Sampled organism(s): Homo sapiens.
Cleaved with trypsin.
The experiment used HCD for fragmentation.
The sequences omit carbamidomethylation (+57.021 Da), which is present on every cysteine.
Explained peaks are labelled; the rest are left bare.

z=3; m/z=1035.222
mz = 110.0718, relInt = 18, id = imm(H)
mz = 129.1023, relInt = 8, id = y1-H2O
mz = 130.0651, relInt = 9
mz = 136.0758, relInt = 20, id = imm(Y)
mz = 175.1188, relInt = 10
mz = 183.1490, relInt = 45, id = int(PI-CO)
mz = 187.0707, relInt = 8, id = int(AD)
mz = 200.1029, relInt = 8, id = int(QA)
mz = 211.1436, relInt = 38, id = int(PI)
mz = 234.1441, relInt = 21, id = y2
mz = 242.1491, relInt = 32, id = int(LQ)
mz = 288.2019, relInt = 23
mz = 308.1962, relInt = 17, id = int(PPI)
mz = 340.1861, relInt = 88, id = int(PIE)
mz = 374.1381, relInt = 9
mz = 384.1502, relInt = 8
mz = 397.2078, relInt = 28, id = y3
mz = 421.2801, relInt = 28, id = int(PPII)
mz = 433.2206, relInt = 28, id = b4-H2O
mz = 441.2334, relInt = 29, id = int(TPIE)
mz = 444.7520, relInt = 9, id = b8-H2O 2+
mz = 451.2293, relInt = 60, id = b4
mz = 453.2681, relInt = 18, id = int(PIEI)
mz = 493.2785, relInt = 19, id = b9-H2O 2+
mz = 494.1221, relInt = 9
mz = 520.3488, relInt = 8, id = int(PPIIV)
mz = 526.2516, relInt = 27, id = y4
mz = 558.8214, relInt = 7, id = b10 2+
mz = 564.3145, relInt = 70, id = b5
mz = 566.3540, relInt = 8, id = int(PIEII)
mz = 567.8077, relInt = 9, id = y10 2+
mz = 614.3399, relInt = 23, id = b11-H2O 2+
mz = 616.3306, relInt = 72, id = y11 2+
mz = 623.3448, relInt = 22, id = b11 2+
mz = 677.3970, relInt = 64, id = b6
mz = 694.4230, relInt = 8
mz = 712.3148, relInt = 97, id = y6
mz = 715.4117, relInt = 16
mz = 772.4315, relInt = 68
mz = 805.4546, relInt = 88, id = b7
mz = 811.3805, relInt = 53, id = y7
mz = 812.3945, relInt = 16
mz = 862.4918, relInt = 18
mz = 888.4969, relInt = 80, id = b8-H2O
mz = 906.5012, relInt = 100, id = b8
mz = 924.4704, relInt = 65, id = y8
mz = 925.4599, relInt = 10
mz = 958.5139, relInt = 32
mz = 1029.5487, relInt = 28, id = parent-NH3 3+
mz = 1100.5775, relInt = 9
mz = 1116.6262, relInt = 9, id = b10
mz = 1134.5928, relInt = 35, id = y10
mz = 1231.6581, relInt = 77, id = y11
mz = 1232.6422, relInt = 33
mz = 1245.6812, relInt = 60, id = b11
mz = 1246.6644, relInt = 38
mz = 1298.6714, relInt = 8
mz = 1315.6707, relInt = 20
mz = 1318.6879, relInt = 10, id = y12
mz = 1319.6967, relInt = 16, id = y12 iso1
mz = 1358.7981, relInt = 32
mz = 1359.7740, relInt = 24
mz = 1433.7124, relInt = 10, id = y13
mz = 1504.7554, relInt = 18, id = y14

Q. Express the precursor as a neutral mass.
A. M = (m/z − 1.00728) × 3 = 3102.644 Da.

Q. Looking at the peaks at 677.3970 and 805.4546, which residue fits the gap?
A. Observed 128.0576, residue mass 128.0586, matched to glutamine (Q).

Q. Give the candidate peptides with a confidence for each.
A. [Acetyl]-ALSHILQTPIEIIQADSPPIIVGEEYSK (99%)